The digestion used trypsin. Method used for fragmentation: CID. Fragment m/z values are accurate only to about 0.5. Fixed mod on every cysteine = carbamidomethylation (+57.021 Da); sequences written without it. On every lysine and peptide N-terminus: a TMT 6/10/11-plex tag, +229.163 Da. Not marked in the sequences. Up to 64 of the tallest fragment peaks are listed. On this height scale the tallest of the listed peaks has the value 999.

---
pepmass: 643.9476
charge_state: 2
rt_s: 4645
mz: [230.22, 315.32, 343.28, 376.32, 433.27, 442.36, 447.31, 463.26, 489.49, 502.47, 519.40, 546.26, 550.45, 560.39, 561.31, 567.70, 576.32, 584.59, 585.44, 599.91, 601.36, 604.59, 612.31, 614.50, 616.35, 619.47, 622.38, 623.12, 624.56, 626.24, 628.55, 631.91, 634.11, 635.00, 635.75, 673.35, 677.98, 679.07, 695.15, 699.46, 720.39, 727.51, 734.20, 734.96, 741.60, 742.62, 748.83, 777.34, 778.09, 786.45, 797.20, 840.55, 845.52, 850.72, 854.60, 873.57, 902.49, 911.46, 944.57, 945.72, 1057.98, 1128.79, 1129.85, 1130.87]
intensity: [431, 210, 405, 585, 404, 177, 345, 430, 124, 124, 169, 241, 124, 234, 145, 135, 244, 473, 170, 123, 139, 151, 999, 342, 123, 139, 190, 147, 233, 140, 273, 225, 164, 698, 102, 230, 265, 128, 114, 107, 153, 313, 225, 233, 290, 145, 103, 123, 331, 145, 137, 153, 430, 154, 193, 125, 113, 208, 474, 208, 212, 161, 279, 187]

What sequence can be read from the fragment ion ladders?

With m/z 643.9476 and charge 2+, the precursor has a neutral mass of 1285.881 Da.

Stepping through the y ions from the C-terminus, beginning from water plus a proton (19.018):
y1 376.32: +357.30 = K(+229.16)
y2 447.31: +70.99 = A
y3 560.39: +113.08 = L/I
y4 673.35: +112.96 = L/I
y5 786.45: +113.10 = L/I
y6 873.57: +87.12 = S
y7 944.57: +71.00 = A
Remaining mass between the last y ion and MH+: 342.32 = L/I with the terminal +229.16

From a start of one proton (1.007), the b ions read from the N-terminal end:
b1 343.28: +342.27 = L/I with the terminal +229.16
b? 614.50: +271.22 = tentatively D + R, order unknown
b? 727.51: +113.01 = L/I
b? 840.55: +113.04 = L/I
Final b -> MH+ less water: 428.33 = tentatively A + K(+229.16), order unknown

The peptide in the match is IASLLLAK, at 1285.874 Da by calculation. The steps do not tell L from I, so the letters chosen there are not shown by the ladders.

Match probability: 99%
Peak annotations: a1 = 315.32, b1 = 343.28, y1 = 376.32, y2 = 447.31, y3 = 560.39, b4 = 614.50, precursor-H2O++ = 635.00, y4 = 673.35, a5 = 699.46, b5 = 727.51, y5 = 786.45, b6 = 840.55, y6 = 873.57, y7 = 944.57, y7 M+1 = 945.72